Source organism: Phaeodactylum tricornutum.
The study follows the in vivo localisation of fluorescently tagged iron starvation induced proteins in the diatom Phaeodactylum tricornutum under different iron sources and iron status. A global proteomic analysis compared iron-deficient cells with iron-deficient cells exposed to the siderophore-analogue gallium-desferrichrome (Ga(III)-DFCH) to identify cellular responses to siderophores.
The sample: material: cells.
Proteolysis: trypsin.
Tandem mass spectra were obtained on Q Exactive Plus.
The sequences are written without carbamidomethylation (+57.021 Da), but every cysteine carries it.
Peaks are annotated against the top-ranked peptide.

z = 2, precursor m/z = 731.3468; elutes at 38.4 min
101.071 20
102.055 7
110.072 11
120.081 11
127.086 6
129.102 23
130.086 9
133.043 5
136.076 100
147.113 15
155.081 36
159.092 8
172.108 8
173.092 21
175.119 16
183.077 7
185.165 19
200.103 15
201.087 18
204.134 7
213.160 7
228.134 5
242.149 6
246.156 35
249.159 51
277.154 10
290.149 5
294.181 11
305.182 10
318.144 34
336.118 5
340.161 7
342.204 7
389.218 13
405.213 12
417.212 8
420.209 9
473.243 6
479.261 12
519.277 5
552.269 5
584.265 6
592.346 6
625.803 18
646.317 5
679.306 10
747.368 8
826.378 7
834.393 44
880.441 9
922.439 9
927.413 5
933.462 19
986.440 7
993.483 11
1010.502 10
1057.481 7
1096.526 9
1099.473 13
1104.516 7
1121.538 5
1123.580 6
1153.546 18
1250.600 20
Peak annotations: [(147.113, "y_1"), (294.181, "y_2"), (479.261, "y_4"), (592.346, "y_5"), (986.440, "y_8"), (1057.481, "y_9"), (277.154, "b_2"), (405.213, "b_3"), (129.102, "y_1-18"), (130.086, "y_1-17"), (922.439, "y_8-64"), (993.483, "y_9-64"), (1121.538, "y_10-64"), (584.265, "y_10-18^2"), (1104.516, "b_10-64"), (249.159, "a_2"), (101.071, "immonium Q"), (120.081, "immonium F"), (133.043, "immonium C(cam)"), (136.076, "immonium Y")]
Putative peptide: YIQASCM(+15.99)LGQFK
Confidence: 0.99
Not ruled out: none
PTMs: oxidation on M7
Calculated mass: 1460.6792 Da
Precursor error: -0.1 ppm
Measured neutral mass: 1460.679 Da
Order not shown by the fragments: Y1-I2, S5-M7, G9-Q10
Probable second peptide in the scan: AEYGDTFCVDTGK, 2+, precursor 731.81. Ions: b_2 201.087, y_2 204.134, y_3 305.182, y_4 420.209, y_5 519.277, y_6 679.306, y_7 826.378, y_10 1099.473